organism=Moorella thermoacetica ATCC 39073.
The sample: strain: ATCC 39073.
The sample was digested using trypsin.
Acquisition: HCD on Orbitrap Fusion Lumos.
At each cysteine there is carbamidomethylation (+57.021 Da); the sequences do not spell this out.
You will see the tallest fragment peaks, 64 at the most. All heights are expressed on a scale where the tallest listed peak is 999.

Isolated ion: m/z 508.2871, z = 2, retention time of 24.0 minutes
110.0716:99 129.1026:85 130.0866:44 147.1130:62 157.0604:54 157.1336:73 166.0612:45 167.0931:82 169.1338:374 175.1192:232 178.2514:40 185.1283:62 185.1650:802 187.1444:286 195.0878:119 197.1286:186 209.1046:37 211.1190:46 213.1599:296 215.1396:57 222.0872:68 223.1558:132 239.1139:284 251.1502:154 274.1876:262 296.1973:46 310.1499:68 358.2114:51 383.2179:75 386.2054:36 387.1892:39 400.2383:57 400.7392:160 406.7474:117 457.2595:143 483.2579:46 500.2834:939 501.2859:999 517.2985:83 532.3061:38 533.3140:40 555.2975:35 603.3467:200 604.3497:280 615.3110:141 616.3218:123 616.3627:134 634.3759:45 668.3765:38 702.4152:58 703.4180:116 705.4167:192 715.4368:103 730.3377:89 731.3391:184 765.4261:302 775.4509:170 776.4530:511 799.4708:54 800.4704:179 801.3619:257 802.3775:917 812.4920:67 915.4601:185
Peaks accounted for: 175.1192 y1 | 668.3765 y6 | 765.4261 y7 | 383.2179 y7 2+ | 251.1502 b2 | 223.1558 a2 | 110.0716 imm(H)
Proposed sequence: HLPPELPGR, 90%
Mods: none
Precursor error: -1.4 ppm
Matched intensity: 9%
Bonds covered: 3 of 8
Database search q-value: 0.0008
Measured neutral mass: 1014.560 Da
Likely co-fragmented peptide: SDPVVLQEK/2 at m/z 507.78, with 147.1130 y1 | 517.2985 y4 | 616.3627 y5 | 715.4368 y6 | 812.4920 y7